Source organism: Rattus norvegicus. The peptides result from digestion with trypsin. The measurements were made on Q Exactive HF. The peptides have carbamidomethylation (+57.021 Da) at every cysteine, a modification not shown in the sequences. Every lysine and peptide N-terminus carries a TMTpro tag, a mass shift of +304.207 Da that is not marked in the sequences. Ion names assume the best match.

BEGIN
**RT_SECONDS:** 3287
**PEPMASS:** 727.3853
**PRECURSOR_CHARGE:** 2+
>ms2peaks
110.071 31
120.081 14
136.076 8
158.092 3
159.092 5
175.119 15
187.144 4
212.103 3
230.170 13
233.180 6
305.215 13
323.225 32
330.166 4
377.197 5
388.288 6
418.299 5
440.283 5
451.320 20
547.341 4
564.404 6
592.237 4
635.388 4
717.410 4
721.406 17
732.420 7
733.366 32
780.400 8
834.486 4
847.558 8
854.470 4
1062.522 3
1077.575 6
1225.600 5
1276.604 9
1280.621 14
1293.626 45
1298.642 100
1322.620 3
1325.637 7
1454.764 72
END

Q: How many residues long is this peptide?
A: 10 amino acid residues.

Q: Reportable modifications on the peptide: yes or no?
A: No, none.

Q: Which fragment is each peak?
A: y1 +R at 175.12, y3 +MA at 377.20, y6 +INE at 733.37, y9 +TLD at 1062.52, b4 at 721.41, b5 +I at 834.49, b7 +NE at 1077.58, y1-NH3 at 158.09, intact tag at 305.22

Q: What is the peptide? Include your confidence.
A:
* STLDINEMAR [0.99]

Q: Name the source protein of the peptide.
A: Cytospin-A (Specc1l, Q2KN99), residues 1087 to 1096 (other genes whose proteins hold it: 1).